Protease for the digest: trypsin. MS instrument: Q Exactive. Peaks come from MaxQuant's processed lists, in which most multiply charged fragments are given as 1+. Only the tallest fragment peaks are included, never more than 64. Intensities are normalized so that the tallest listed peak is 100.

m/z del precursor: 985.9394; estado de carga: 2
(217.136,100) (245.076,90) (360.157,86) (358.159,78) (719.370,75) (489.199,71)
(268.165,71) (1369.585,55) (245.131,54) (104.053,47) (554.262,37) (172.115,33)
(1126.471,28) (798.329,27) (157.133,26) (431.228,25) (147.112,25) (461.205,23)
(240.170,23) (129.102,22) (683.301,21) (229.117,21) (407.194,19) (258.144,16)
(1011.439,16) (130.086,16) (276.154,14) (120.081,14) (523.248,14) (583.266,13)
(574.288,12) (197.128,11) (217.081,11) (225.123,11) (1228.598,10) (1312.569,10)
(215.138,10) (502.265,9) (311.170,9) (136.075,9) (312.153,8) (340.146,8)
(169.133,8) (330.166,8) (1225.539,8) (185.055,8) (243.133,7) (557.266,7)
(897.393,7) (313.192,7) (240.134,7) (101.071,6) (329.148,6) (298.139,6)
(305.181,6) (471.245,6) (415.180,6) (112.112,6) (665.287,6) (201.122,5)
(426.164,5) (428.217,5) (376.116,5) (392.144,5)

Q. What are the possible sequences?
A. MLDEIGSVDNVDEFMEK
Conf.: confident, 99%

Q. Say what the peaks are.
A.
m/z 147.112: y1
m/z 276.154: y2
m/z 407.194: y3
m/z 554.262: y4
m/z 683.301: y5
m/z 798.329: y6
m/z 897.393: y7
m/z 1011.439: y8
m/z 1126.471: y9
m/z 1225.539: y10
m/z 1312.569: y11
m/z 1369.585: y12
m/z 245.131: b2
m/z 360.157: b3
m/z 489.199: b4
m/z 129.102: y1-H2O
m/z 130.086: y1-NH3
m/z 258.144: y2-H2O
m/z 665.287: y5-H2O
m/z 217.136: a2
m/z 461.205: a4
m/z 201.122: internal LD-CO
m/z 215.138: internal EI-CO
m/z 217.081: internal DE-CO
m/z 225.123: internal EI-H2O
m/z 229.117: internal LD
m/z 243.133: internal EI
m/z 245.076: internal DE
m/z 340.146: internal LDE-H2O
m/z 358.159: internal LDE
m/z 392.144: internal DEF
m/z 415.180: internal DEIG
m/z 471.245: internal LDEI
m/z 104.053: M immonium
m/z 120.081: F immonium

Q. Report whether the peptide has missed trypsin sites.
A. None were missed.